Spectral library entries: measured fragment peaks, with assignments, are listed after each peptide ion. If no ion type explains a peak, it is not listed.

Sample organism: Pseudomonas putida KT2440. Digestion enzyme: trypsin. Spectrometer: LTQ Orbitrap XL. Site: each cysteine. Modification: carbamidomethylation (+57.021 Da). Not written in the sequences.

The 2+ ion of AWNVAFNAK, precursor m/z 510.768
763.410=1000 <y7>
230.129=977 <a2>
258.124=956 <b2>
72.082=908 <immonium V>
550.299=761 <y5>
649.368=334 <y6>
332.193=328 <y3>
87.056=302 <immonium N>
129.103=235 <y1-H2O>
479.259=225 <y4>
372.168=199 <b3>
120.081=197 <immonium F>
285.158=131 <internal NVA>
159.092=118 <immonium W>
147.112=114 <y1>
218.150=108 <y2>
Conf.: very high, 99%

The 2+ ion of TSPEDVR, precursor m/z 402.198
308.158=1000 <y5 2+>
274.187=717 <y2>
175.118=614 <y1>
70.066=564 <immonium P>
161.092=521 <a2>
615.307=508 <y5>
72.081=326 <immonium V>
189.087=244 <b2>
74.061=167 <a1>
518.255=93 <y4>
Conf.: high, 95%

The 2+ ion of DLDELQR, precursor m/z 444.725
201.123=1000 <a2>
86.097=577 <immonium L/I>
660.330=523 <y5>
175.119=172 <y1>
545.303=129 <y4>
229.118=108 <b2>
416.262=74 <y3>
88.040=57 <a1>
303.178=18 <y2>
101.071=14 <immonium Q>
Conf.: high, 95%
Other contenders: DLDEIQR (very low, 5%)

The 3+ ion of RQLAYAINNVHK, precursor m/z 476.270
136.075=1000 <immonium Y>
469.288=841 <b4>
703.387=827 <b6>
632.349=639 <b5>
611.324=582 <y5>
129.102=576 <y1-H2O>
110.071=367 <immonium H>
284.172=291 <y2>
398.253=200 <b3>
724.409=178 <y6>
147.113=167 <y1>
675.392=148 <a6>
795.446=101 <y7>
285.166=93 <b2>
130.086=47 <y1-NH3>
266.161=43 <y2-H2O>
Conf.: very high, 99%